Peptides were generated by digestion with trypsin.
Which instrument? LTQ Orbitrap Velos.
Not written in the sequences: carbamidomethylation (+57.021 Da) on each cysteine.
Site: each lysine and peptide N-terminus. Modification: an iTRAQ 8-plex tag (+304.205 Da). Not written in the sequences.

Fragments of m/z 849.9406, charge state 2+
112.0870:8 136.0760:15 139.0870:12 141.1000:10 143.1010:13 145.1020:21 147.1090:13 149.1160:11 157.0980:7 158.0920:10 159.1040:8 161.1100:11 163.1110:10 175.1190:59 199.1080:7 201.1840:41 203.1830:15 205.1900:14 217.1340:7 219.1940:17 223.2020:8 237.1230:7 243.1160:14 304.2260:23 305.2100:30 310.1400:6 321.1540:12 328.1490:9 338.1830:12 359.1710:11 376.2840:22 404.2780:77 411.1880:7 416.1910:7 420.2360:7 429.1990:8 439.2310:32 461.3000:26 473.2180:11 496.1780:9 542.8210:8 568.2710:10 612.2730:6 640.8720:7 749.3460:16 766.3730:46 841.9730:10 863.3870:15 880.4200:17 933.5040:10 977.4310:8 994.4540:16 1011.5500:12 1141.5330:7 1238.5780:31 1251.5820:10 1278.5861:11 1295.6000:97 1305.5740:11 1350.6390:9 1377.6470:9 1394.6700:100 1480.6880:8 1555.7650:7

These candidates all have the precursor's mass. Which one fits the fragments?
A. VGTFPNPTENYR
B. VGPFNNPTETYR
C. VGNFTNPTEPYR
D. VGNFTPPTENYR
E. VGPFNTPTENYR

Candidate B, VGPFNNPTETYR. The b and y ions that match come to 6 for A, 13 for B, 6 for C, 6 for D and 9 for E.

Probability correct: 0.99
Assignments: 1295.6000 y11+, 404.2780 b1+, 175.1190 y1+, 766.3730 y6+, 439.2310 y3+, 1238.5780 y10+, 305.2100 whole tag, 461.3000 b2+, 376.2840 a1+, 880.4200 y7+, 749.3460 y6-NH3+, 994.4540 y8+, 863.3870 y7-NH3+, 136.0760 imm. Y, 338.1830 y2+, 321.1540 y2-NH3+, 1278.5861 y11-NH3+, 359.1710 internal PFN, 568.2710 y4+, 158.0920 y1-NH3+, 933.5040 b6+, 328.1490 internal PTE, 977.4310 y8-NH3+, 112.0870 imm. R-NH3, 429.1990 internal PTET, 416.1910 internal GPFN, 1141.5330 y9+, 199.1080 internal PT, 310.1400 internal PTE-H2O